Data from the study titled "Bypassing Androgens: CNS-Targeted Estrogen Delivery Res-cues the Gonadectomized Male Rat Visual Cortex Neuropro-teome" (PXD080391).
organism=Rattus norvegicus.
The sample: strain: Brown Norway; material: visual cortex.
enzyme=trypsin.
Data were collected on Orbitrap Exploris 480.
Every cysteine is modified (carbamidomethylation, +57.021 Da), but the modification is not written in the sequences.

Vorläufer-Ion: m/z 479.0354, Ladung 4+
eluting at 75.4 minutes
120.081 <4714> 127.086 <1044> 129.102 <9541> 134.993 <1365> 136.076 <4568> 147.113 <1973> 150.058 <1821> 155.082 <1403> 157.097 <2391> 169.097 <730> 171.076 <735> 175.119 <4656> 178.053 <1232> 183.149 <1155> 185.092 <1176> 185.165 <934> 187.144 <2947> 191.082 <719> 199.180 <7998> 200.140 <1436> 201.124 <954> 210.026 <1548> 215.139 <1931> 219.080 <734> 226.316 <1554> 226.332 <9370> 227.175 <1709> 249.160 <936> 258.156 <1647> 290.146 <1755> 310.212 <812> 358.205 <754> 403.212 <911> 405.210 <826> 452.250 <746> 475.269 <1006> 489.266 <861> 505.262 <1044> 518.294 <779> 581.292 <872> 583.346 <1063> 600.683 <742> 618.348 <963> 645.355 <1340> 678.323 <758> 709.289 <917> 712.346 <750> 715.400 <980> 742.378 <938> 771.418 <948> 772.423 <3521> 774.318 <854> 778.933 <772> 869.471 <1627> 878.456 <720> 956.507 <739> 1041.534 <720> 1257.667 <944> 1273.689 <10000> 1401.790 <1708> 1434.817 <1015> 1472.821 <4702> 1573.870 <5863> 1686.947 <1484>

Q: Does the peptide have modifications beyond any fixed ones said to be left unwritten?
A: No, there is none to report.

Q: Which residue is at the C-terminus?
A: Arginine [R].

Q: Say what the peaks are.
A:
Imm-F: 120.081
y1: 175.119
a2: 199.180
b2: 227.175
y2: 290.146
y15(3+): 600.683
y5: 645.355
y6-18: 742.378
y10: 1273.689
y11: 1401.790
y12: 1472.821
y13: 1573.870
y14: 1686.947

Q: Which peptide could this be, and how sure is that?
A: IILTAKPFRLDLLEDR
Confidence: 0.99

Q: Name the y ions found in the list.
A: y1, y2, y5, y10, y11, y12, y13, y14 and y15.